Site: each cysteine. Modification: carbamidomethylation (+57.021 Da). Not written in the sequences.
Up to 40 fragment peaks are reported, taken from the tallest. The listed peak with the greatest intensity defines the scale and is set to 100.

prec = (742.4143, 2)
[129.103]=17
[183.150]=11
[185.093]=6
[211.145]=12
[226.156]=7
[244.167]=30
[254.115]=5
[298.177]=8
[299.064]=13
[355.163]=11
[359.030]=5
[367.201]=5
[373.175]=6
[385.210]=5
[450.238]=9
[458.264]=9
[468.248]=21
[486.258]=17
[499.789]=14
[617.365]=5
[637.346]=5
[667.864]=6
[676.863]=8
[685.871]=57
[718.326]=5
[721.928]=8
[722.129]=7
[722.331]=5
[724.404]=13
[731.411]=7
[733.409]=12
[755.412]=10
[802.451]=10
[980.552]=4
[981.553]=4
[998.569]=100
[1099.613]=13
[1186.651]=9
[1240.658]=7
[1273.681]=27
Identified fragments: y2 +PK = 244.167, y6 = 617.365, y7 +N = 731.411, y8 +A = 802.451, y10 +PV = 998.569, y10++ = 499.789, y11 +T = 1099.613, y12 +S = 1186.651, y13 +S = 1273.681, y13++ = 637.346, y14++ +P = 685.871, b2 +LP = 211.145, b3 +S = 298.177, b4 +S = 385.210, b5 +T = 486.258, b13 = 1240.658, y1-H2O = 129.103, y2-H2O = 226.156, y10-H2O = 980.552, y14-H2O++ = 676.863, b4-H2O = 367.201, b5-H2O = 468.248, a2 = 183.150, a5 = 458.264, precursor-H2O++ = 733.409, internal-PS = 185.093, internal-PSST = 373.175, y10-H2O isotope = 981.553
Best match: LPSSTPVANSGTKPK [0.99]
Modifications: none; Monoisotopic mass: 1482.8042 Da; Mass error: +6.6 ppm; Matched intensity: 82%; Backbone bonds with an ion: 9 of 14; From protein: Rho GTPase-activating protein 7 (DLC1, Q96QB1); Location: 422-436; Observed mass: 1482.814 Da; Residues whose order the peaks leave open: P6-V7, S10-K13, P14-K15

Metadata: The sample was taken from Homo sapiens. Acquired with HCD fragmentation.